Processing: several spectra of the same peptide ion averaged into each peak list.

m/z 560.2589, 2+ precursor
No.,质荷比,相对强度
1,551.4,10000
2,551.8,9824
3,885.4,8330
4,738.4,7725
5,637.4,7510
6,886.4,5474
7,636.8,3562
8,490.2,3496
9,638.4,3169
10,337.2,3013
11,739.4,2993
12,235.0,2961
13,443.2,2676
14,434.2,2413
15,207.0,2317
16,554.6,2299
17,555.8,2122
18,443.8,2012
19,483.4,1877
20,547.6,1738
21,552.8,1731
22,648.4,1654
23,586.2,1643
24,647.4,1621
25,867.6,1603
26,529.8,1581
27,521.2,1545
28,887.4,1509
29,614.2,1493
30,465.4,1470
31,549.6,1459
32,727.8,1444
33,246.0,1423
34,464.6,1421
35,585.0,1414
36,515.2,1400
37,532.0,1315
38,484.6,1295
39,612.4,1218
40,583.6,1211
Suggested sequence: YAFTFDEAR, 99%
Theoretical neutral mass: 1118.5033 Da | Matched intensity: 53% | Bond coverage: 5 of 8
Ions assigned:
246.0  y2
490.2  y4
637.4  y5
738.4  y6
885.4  y7
443.2  y7²⁺
235.0  b2
483.4  b4
612.4  b5-H2O
207.0  a2
551.4  precursor-H2O²⁺
638.4  y5 isotope
739.4  y6 isotope
886.4  y7 isotope

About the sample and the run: Sample: Danio rerio. Note that fragmentation was by CID. Expect fragment mass errors of up to 0.5 m/z.